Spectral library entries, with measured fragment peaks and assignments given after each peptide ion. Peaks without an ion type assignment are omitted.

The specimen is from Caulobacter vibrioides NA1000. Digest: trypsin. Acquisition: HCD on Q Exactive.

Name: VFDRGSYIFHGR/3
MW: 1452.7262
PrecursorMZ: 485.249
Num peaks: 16
110.072 67 H immonium
120.081 100 F immonium
136.076 77 Y immonium
175.119 41 y(1)
185.104 22 y(3)(2+)
219.149 13 a(2)
232.140 25 y(2)
258.638 25 y(4)(2+)
285.134 11 internal FH
369.199 51 y(3)
516.268 84 y(4)
604.300 20 y(10)(2+)
662.326 12 b(6)
677.837 52 y(11)(2+)
797.394 18 a(7)
825.388 47 b(7)
P(correct): 99%